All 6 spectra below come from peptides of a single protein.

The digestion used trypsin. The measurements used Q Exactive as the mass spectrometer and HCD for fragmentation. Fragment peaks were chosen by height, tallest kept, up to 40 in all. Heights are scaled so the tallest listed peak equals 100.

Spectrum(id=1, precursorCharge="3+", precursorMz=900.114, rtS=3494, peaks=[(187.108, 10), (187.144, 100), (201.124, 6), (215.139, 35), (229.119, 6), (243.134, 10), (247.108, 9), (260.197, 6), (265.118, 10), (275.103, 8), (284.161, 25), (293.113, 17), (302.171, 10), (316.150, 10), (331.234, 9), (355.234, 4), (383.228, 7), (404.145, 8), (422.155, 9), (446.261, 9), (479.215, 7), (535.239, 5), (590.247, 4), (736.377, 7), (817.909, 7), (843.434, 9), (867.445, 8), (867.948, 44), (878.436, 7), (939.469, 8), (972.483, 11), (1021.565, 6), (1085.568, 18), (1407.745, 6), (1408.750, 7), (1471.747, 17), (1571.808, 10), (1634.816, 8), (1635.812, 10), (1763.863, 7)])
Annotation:
187.108: internal SV
187.144: a(2)
201.124: internal IS
215.139: b(2)
229.119: internal VE
243.134: internal EL
260.197: y(2)
265.118: internal EY-CO
275.103: internal EY-H2O
284.161: b(3)-H2O
293.113: internal EY
302.171: b(3)
316.150: internal SVE
331.234: y(3)
383.228: b(4)-H2O
404.145: internal EYE-H2O
422.155: internal EYE
446.261: y(4)
479.215: internal SVEY
535.239: internal EYEL
736.377: y(13)++
817.909: y(14)++
843.434: y(7)
972.483: y(8)
1021.565: y(9)-CH4SO
1085.568: y(9)
1407.745: y(13)-CH4SO
1408.750: y(13)-CH4SO 13C
1471.747: y(13)
1634.816: y(14)
1635.812: y(14) 13C
1763.863: y(15)
Peptide matches:
- TISVEYELEYGTDILEM(ox)HIDAIK, 0.99

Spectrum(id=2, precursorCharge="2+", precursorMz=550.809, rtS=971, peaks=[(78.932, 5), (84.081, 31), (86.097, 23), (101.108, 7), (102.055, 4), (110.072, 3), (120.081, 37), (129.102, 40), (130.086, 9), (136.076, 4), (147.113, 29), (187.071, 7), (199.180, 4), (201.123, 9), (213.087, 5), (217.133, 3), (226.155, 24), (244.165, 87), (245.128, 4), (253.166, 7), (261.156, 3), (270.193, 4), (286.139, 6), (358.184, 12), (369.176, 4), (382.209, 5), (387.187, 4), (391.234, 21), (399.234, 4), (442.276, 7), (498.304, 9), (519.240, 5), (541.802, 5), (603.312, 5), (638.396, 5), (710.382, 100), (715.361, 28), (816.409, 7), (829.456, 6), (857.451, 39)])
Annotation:
84.081: imm. K-NH3
86.097: imm. L/I
101.108: imm. K
102.055: imm. E
120.081: imm. F
129.102: y(1)-H2O
130.086: y(1)-NH3
147.113: y(1)
213.087: internal PD
217.133: internal FP-CO
226.155: y(2)-H2O
244.165: y(2)
245.128: internal FP
253.166: b(2)-NH3
270.193: b(2)
382.209: b(3)-NH3
391.234: y(3)
399.234: b(3)
498.304: b(4)
541.802: p-H2O++
603.312: y(5)
710.382: b(6)
829.456: a(7)
857.451: b(7)
Peptide matches:
- LREVPDFPK, 0.99

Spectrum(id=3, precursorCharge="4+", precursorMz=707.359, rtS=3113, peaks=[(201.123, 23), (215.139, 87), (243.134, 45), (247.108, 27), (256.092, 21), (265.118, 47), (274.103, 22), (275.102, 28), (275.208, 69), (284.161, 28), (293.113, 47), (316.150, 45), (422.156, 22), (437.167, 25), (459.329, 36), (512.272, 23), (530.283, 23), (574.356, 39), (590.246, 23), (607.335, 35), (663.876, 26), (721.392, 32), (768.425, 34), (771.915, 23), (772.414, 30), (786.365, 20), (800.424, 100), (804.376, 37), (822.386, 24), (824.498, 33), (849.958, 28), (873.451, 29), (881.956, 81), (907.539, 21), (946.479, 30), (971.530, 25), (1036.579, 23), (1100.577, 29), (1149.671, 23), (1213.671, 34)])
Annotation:
201.123: internal IS
215.139: b(2)
243.134: internal EL
256.092: internal GTD-H2O
265.118: internal EY-CO
274.103: internal GTD
275.102: internal EY-H2O
275.208: y(2)
284.161: b(3)-H2O
293.113: internal EY
316.150: internal SVE
422.156: internal EYE
437.167: internal YGTD
459.329: y(4)
512.272: b(5)-H2O
530.283: b(5)
574.356: y(5)
607.335: y(10)++
663.876: y(11)++
721.392: y(12)++
768.425: y(14)-CH4SO++
771.915: y(13)++
772.414: y(13)++ 13C
800.424: y(14)++
804.376: b(7)-H2O
822.386: b(7)
824.498: y(7)
849.958: y(15)-CH4SO++
873.451: y(15)-NH3++
881.956: y(15)++
907.539: y(8)-CH4SO
946.479: y(16)++
971.530: y(8)
1036.579: y(9)-CH4SO
1100.577: y(9)
1213.671: y(10)
Peptide matches:
- TISVEYELEYGTDILEM(ox)HIDAIKK, 0.99

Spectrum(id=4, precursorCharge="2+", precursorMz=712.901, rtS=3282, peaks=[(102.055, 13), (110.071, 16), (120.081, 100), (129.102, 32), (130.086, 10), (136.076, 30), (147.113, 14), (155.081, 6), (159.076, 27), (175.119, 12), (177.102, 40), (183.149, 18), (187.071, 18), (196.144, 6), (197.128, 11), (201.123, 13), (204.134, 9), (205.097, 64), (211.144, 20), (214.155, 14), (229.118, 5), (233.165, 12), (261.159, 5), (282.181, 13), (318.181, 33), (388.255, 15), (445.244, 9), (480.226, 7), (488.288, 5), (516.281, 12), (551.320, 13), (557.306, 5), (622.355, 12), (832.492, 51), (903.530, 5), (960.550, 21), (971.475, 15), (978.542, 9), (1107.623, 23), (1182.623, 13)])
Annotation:
120.081: imm. F
129.102: y(1)-H2O
130.086: y(1)-NH3
136.076: imm. Y
147.113: y(1)
177.102: a(2)
183.149: internal PL-CO
204.134: y(2)
205.097: b(2)
211.144: internal PL
233.165: internal FI-CO
261.159: internal FI
282.181: internal APL
318.181: b(3)
388.255: y(4)
445.244: internal PLAY
516.281: internal PLAYA
551.320: y(5)
622.355: y(6)
832.492: y(8)
903.530: y(9)
960.550: y(10)
1107.623: y(11)
Peptide matches:
- GFIFGAPLAYALGK, 0.99

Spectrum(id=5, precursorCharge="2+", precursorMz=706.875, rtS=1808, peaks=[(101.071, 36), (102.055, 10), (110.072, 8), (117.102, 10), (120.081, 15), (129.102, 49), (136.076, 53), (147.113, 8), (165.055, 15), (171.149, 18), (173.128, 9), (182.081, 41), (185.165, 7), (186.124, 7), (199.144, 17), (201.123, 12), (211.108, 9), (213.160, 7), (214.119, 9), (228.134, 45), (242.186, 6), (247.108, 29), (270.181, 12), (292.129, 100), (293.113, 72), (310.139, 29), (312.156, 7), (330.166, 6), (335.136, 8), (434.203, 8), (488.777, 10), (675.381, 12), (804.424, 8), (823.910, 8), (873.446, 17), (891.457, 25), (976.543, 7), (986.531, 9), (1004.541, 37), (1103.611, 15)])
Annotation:
101.071: imm. Q
102.055: imm. E
136.076: imm. Y
173.128: internal SI-CO
182.081: y(1)
185.165: internal IV-CO
186.124: internal KG
201.123: internal SI
213.160: internal IV
214.119: internal NV
228.134: internal VQ
242.186: b(2)
292.129: y(2)-H2O
293.113: y(2)-NH3
310.139: y(2)
312.156: internal ESI-H2O
330.166: internal ESI
335.136: internal GYN
434.203: internal GYNV
675.381: b(6)
804.424: b(7)
873.446: b(8)-H2O
891.457: b(8)
976.543: a(9)
986.531: b(9)-H2O
1004.541: b(9)
1103.611: b(10)
Peptide matches:
- LKGYNVESIVQY, 0.99

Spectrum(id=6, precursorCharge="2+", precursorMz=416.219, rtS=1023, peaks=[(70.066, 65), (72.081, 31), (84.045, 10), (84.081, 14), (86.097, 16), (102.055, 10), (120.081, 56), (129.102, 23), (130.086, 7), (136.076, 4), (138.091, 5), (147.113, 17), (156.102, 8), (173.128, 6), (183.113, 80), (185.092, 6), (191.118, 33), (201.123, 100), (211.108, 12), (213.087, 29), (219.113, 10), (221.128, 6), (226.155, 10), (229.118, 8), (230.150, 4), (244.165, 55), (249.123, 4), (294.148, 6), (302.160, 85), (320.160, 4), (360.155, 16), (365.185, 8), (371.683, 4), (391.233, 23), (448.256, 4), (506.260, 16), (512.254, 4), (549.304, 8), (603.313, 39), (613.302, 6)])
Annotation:
70.066: imm. P
72.081: imm. V
84.045: imm. E-H2O
84.081: imm. K-NH3
102.055: a(1)
120.081: imm. F
129.102: y(1)-H2O
130.086: y(1)-NH3
147.113: y(1)
185.092: internal PD-CO
201.123: a(2)
211.108: b(2)-H2O
213.087: internal PD
226.155: y(2)-H2O
229.118: b(2)
244.165: y(2)
302.160: y(5)++
360.155: internal PDF
391.233: y(3)
506.260: y(4)
603.313: y(5)
Peptide matches:
- EVPDFPK, 0.99

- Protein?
  Adenine phosphoribosyltransferase (apt, A3DF48, Acetivibrio thermocellus).

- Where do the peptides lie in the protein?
  LREVPDFPK (7-15), EVPDFPK (9-15), GFIFGAPLAYALGK (60-73), TISVEYELEYGTDILEMHIDAIK (88-110), TISVEYELEYGTDILEMHIDAIKK (88-111), LKGYNVESIVQY (160-171).

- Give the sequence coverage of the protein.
  Sequence coverage: 59/171 residues, 35%.